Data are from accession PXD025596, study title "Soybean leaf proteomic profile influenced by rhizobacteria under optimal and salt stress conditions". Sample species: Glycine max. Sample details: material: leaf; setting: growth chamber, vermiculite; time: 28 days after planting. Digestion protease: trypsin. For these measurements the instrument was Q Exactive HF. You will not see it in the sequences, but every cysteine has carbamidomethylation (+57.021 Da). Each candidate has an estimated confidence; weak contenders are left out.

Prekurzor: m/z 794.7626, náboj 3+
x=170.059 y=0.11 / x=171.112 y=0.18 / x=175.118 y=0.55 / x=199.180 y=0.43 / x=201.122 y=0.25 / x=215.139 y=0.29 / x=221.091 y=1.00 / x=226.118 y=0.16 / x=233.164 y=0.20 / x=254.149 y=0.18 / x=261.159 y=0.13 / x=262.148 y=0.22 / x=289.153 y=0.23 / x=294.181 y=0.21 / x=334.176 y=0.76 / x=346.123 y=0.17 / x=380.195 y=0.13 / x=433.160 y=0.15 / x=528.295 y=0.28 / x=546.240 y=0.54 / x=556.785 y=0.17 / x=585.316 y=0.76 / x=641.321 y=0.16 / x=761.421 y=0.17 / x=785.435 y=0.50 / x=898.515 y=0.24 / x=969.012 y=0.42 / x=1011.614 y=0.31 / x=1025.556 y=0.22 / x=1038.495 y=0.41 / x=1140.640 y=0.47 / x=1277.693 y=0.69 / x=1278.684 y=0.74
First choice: YGIISTEDLIHEIITVGPHFK
Confidence: near certain, 99%
Modifications: none
Formula: C111H172N26O32
Mass error: +1.2 ppm
Bonds covered: 10 of 20
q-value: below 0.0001
Residues whose order the peaks leave open: Y1-G2, I4-I10, T15-V16, P18-H19, F20-K21
Assignments:
mz,ion
294.181,y2
528.295,y4
585.316,y5
785.435,y7
898.515,y8
1011.614,y9
1140.640,y10
1277.693,y11
221.091,b2
334.176,b3
171.112,GI internal
201.122,IS internal
215.139,IT internal
254.149,VGP internal
346.123,TED internal
380.195,IHE internal
433.160,STED internal